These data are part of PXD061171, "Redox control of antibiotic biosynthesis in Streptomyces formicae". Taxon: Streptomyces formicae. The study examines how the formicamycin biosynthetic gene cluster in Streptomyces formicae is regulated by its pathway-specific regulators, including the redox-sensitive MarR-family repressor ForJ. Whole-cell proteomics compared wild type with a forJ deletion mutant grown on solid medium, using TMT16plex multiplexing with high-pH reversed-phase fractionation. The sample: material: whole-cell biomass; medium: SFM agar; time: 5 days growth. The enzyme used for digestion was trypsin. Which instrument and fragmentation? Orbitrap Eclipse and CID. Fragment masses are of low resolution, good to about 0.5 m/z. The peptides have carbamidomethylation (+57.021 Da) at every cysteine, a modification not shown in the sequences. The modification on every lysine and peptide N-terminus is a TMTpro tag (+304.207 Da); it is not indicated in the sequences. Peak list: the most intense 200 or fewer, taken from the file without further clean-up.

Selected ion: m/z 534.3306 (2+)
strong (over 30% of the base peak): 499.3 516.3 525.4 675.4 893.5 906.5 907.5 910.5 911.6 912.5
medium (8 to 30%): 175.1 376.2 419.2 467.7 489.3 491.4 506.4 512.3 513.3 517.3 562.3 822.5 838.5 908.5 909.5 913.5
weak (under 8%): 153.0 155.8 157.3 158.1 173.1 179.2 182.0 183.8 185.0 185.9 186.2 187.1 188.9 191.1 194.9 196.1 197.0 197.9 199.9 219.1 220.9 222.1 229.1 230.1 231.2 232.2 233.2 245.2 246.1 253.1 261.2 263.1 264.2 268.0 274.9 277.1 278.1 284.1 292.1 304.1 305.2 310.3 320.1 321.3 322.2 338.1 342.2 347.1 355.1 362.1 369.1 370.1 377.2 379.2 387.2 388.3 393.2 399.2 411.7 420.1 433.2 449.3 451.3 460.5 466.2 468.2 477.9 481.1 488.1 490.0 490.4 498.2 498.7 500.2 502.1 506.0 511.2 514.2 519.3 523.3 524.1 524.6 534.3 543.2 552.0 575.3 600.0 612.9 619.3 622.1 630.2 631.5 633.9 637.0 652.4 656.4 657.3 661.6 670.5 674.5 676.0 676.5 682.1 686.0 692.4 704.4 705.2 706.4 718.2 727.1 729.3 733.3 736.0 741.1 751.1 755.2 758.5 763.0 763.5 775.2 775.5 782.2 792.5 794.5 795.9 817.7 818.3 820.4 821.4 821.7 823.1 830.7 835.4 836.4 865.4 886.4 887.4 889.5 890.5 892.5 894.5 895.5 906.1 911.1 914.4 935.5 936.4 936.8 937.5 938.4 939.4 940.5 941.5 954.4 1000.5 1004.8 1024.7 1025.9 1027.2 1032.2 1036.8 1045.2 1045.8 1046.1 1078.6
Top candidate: GSLLFAR [very high, 99%]
Monoisotopic mass: 1066.6460 Da | Precursor mass error: +0.6 ppm | Explained intensity: 22% | Bonds covered: 6 of 6 | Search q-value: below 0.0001 | Species: Streptomyces formicae | Residues the ladder does not order: none
Ions assigned: 175.1 [y1] | 229.1 [y2-NH3] | 246.1 [y2] | 362.1 [b1] | 376.2 [y3-NH3] | 377.2 [y3-NH3 isotope] | 393.2 [y3] | 449.3 [b2] | 489.3 [y4-NH3] | 506.4 [y4] | 525.4 [prec-H2O 2+] | 562.3 [b3] | 675.4 [b4] | 706.4 [y6] | 822.5 [b5] | 893.5 [b6] | 894.5 [b6 isotope]